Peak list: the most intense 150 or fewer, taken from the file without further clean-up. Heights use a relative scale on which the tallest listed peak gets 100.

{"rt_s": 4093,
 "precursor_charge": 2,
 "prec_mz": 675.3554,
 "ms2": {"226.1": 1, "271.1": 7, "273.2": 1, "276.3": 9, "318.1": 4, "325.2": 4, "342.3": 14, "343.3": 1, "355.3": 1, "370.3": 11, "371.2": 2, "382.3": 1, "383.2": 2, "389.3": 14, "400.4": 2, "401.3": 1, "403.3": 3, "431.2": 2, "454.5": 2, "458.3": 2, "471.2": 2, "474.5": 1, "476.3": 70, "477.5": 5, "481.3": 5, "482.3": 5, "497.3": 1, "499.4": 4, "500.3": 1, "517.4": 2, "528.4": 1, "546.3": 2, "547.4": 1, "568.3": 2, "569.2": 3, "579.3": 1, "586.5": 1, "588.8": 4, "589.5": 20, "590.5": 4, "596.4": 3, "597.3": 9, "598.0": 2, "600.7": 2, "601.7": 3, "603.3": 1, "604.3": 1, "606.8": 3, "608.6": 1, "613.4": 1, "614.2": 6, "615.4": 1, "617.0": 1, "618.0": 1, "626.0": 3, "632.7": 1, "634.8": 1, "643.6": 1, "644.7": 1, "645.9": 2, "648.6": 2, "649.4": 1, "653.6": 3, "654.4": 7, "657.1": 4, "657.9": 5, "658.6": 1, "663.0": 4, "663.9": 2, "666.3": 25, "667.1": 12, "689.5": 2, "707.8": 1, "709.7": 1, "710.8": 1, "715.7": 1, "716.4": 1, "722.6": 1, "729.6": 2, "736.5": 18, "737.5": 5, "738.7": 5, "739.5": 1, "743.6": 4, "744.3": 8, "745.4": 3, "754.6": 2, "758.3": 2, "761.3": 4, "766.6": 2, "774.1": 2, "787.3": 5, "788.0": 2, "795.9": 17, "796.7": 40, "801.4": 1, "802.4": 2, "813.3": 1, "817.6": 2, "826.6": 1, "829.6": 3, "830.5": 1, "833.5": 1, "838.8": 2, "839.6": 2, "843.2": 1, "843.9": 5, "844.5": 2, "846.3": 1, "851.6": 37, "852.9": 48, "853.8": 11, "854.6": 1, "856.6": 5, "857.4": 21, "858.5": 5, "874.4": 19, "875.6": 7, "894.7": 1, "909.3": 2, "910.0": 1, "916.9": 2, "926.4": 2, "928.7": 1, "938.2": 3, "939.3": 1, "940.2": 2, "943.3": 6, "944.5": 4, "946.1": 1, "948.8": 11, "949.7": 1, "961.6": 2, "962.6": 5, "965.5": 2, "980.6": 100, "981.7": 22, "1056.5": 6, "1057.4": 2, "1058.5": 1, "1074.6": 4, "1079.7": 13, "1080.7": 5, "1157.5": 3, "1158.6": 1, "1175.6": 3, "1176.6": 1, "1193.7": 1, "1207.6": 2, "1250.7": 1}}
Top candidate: VGNVEDFISLTR, probability 99%
Molecular formula: C59H96N16O20
Bonds covered: 8 of 11
Residues whose order the peaks leave open: V1-N3, T11-R12
Annotation: 980.6 (y8) | 476.3 (y4) | 851.6 (y7) | 666.3 (parent-H2O^2) | 981.7 (y8 isotope) | 857.4 (b8-NH3) | 589.5 (y5) | 874.4 (b8) | 736.5 (y6) | 389.3 (y3) | 342.3 (a4) | 1079.7 (y9) | 370.3 (b4) | 597.3 (b6-NH3 or y10^2) | 276.3 (y2) | 744.3 (b7-NH3) | 271.1 (b3) | 875.6 (b8 isotope) | 614.2 (b6) | 477.5 (y4 isotope) | 481.3 (b5-H2O) | 737.5 (y6 isotope) | 858.5 (b8-NH3 isotope) | 1080.7 (y9 isotope) | 962.6 (y8-H2O) | 1074.6 (b10) | 761.3 (b7) | 944.5 (b9-NH3) | 499.4 (b5) | 590.5 (y5 isotope) | 745.4 (b7-NH3 isotope) | 596.4 (b6-H2O) | 371.2 (b4 isotope) | 615.4 (b6 isotope) | 500.3 (b5 isotope)

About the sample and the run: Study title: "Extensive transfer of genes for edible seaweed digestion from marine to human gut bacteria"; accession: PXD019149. Taxon: Bacteroides thetaiotaomicron. Recorded for this sample: strain: 3731. The protein sample was treated with trypsin for digestion. Measured on LTQ Orbitrap Classic (CID). Fragment tolerance: 0.5 m/z.